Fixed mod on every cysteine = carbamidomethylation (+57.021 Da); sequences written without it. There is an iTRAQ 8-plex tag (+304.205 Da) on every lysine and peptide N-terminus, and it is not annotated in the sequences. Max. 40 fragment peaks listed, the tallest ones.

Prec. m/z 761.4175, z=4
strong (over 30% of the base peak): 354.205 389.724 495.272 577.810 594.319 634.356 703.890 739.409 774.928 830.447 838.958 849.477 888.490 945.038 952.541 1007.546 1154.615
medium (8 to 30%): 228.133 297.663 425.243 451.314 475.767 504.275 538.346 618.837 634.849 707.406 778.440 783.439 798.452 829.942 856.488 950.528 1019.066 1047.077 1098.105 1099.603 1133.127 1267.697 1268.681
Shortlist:
1. AAM[Oxidation]LAATGFIVQAAGIHFPGM[Oxidation]LSK (prob. 0.99)
Modified residues: oxidation on M3 and oxidation on M21 | Formula: C124[13C]14H224N34[15N]2O36S2 | Calculated mass: 3041.6656 Da | Protein: Uncharacterized protein (PTTT1_LOCUS52891, A0A8J9XAA0) | Order taken from the database: A1-M3, G15-I16, P19-L22
Fragment matches: 888.490 (y14++) | 495.272 (internal IHFP) | 739.409 (y11++) | 774.928 (y12++) | 952.541 (y6) | 1154.615 (b9) | 1007.546 (b8) | 838.958 (y13++) | 830.447 (y13-NH3++) | 703.890 (y10++) | 849.477 (b6) | 594.319 (b3) | 945.038 (y15++) | 778.440 (b5) | 707.406 (b4) | 1047.077 (y17++) | 856.488 (y14-CH4SO++) | 451.314 (y1) | 1267.697 (b10) | 538.346 (y2) | 1133.127 (y19++) | 1099.603 (y7) | 618.837 (y8++) | 950.528 (b7) | 228.133 (internal VQ) | 829.942 (y13-H2O++)

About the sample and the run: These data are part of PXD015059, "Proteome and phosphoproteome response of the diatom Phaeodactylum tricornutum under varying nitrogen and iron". The sample derives from Phaeodactylum tricornutum. Conditions of this sample: material: cells. The protease here was trypsin. The instrument was LTQ Orbitrap Velos.